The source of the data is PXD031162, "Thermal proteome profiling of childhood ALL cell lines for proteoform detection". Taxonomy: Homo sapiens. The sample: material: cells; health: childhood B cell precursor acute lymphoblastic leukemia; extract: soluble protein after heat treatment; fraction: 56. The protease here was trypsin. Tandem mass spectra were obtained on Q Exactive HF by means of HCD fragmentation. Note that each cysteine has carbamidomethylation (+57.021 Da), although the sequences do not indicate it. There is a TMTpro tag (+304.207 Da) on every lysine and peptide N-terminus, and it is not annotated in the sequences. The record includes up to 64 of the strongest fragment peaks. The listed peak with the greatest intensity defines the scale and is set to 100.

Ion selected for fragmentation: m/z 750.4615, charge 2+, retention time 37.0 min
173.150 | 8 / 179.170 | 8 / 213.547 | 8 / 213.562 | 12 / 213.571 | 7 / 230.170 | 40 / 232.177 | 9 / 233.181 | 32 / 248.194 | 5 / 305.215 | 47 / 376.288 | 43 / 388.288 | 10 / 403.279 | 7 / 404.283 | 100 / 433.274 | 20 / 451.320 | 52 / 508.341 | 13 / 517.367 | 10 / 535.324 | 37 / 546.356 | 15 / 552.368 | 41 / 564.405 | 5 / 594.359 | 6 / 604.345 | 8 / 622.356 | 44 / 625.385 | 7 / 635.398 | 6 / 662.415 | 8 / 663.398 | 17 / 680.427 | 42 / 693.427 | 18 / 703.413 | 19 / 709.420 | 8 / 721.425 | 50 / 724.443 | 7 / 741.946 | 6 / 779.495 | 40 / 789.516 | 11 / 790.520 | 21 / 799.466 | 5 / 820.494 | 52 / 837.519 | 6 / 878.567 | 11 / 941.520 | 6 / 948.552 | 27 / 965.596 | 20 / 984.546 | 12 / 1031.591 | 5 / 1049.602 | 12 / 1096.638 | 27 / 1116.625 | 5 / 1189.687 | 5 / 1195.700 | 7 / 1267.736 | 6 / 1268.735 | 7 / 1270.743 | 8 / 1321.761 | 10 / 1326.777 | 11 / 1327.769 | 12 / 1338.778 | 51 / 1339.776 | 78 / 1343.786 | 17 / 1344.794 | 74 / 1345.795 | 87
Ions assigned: 404.283: b1, 820.494: b5, 451.320: y1, 721.425: b4, 305.215: intact tag, 622.356: b3, 376.288: a1, 680.427: y3, 552.368: y2, 779.495: y4, 535.324: b2, 1096.638: y7, 948.552: b6, 965.596: y6, 703.413: b4-H2O, 693.427: a4, 663.398: y3-NH3, 1049.602: b7, 878.567: y5, 604.345: b3-H2O, 662.415: y3-H2O, 594.359: a3, 741.946: prec-NH3^2, 1031.591: b7-H2O
Proposed peptide: VMSVVQTK
Probability correct: 0.99
Modified residues: only the fixed ones
Elemental formula: C54[13C]14H120N12[15N]4O18S
Calculated mass: 1498.9038 Da
Share of listed intensity explained: 52%
Protein match: Host cell factor 1 (HCFC1, P51610)
Protein's organism: Homo sapiens
Observed mass: 1498.908 Da